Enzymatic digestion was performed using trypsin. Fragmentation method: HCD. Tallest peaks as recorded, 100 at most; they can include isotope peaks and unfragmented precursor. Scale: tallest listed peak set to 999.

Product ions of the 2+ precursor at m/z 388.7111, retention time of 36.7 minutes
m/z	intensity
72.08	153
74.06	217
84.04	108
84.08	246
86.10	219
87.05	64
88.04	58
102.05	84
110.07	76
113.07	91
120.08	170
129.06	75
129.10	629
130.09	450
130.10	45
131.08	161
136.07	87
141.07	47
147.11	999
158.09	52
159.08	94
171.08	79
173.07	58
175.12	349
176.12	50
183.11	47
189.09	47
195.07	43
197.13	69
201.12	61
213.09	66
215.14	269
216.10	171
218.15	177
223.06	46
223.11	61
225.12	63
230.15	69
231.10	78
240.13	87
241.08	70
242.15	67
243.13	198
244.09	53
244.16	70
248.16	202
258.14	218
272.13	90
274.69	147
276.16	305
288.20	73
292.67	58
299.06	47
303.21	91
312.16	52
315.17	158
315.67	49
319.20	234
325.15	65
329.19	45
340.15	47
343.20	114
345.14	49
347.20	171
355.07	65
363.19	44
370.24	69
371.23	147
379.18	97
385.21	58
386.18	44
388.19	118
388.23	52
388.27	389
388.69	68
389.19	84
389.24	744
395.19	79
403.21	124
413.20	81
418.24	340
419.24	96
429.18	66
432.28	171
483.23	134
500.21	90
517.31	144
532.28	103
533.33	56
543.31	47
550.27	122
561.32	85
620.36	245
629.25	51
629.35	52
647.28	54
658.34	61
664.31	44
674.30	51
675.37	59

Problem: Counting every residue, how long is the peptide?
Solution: 7 residues in total.

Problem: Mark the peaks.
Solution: a(1) (74.06); immonium E-H2O (84.04); immonium K-NH3 (84.08); immonium L/I (86.10); immonium N (87.05); immonium E (102.05); y(1)-H2O (129.10); y(1)-NH3 (130.09); y(1)-H2O iso1 (130.10); y(1) (147.11); b(2) (216.10); y(2)-H2O (230.15); y(2) (248.16); y(3) (319.20); b(3) (345.14); y(4) (432.28); y(5)-H2O (543.31); y(5) (561.32); y(6)-NH3 (658.34); y(6) (675.37)

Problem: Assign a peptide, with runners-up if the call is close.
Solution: TNEIATK
How sure: very high

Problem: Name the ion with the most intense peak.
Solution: m/z 147.11 is assigned as y(1), that is, the last residue (K), charge 1+.

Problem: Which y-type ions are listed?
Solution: y1, y2, y3, y4, y5 and y6.

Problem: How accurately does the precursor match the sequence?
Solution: Using the theoretical m/z of 388.7111, one obtains an error of +0.1 ppm.